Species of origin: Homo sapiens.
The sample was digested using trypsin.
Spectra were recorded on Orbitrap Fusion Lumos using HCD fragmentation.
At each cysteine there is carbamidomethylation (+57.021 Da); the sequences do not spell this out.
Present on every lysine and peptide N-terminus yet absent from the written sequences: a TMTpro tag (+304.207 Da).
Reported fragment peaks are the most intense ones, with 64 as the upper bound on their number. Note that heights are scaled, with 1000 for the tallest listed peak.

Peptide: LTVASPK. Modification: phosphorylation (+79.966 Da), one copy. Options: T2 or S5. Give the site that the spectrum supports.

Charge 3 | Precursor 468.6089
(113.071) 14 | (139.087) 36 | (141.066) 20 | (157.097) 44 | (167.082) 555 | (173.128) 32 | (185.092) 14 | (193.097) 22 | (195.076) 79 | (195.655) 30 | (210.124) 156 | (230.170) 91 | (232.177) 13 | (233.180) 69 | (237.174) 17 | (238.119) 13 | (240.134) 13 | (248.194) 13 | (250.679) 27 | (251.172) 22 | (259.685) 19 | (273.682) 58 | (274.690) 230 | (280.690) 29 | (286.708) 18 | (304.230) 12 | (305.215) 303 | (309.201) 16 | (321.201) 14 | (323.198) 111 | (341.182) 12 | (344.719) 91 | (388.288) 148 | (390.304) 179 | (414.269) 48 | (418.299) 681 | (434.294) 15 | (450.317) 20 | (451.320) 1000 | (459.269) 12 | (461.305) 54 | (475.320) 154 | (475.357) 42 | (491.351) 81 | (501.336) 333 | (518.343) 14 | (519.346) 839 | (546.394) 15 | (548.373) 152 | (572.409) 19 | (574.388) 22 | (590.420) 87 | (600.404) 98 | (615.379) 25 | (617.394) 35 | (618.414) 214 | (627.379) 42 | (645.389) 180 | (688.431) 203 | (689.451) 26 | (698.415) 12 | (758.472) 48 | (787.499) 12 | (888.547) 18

Assigned site S5: LTVAS(+79.97)PK. S5 fits b2 at 519.346, b3 at 618.414 and b4 at 689.451; the alternative, T2, fails to.

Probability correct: 99%
Assigned peaks:
- 451.320: y1
- 548.373: y2
- 274.690: y2++
- 418.299: b1
- 519.346: b2
- 618.414: b3
- 689.451: b4
- 434.294: y1-NH3
- 617.394: y3-H3PO4
- 309.201: y3-H3PO4++
- 688.431: y4-H3PO4
- 344.719: y4-H3PO4++
- 787.499: y5-H3PO4
- 888.547: y6-H3PO4
- 501.336: b2-H2O
- 600.404: b3-H2O
- 758.472: b5-H3PO4
- 390.304: a1
- 491.351: a2
- 590.420: a3
- 305.215: whole tag